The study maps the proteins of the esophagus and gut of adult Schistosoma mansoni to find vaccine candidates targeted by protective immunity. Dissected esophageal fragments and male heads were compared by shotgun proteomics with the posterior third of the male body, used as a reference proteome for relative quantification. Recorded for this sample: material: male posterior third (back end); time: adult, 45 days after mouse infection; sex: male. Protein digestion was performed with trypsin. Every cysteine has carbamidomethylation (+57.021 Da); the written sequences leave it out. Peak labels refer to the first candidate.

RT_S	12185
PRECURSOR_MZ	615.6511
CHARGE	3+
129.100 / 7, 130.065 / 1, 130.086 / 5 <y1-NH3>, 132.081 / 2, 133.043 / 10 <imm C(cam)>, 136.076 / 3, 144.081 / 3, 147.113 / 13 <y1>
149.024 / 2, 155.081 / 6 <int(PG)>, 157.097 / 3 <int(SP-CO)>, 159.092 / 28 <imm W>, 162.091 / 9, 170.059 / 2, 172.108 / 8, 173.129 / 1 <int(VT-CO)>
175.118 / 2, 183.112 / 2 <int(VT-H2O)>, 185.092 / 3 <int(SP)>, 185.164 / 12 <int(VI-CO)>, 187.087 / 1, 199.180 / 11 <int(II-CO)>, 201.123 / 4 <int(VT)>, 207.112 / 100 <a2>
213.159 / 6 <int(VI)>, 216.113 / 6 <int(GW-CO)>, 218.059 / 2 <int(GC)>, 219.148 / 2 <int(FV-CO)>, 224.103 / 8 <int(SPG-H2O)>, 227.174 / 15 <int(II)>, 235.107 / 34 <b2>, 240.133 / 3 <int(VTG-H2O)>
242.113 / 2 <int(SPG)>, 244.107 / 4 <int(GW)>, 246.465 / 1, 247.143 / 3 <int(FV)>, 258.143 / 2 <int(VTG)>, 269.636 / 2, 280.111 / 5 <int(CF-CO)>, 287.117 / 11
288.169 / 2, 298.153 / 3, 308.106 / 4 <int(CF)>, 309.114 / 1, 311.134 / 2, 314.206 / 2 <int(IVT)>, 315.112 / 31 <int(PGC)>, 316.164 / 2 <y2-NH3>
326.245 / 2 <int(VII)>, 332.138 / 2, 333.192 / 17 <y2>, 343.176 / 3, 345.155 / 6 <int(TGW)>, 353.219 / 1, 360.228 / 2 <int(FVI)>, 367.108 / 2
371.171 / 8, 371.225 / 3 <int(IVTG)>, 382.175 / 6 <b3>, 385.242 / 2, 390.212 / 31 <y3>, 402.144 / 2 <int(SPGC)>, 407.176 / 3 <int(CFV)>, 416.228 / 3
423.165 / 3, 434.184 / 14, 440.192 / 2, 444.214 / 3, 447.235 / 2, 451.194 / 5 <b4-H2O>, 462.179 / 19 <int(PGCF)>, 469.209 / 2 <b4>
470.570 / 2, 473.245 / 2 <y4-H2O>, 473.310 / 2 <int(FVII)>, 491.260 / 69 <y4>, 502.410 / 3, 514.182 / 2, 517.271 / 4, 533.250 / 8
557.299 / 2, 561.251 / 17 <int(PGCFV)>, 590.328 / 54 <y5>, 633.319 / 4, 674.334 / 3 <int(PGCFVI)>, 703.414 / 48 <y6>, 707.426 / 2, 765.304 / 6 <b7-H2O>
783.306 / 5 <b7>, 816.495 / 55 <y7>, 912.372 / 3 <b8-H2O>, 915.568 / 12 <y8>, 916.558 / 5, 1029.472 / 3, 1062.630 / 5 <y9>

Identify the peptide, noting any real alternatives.
SFFSPGCFVIIVTGWK, very strong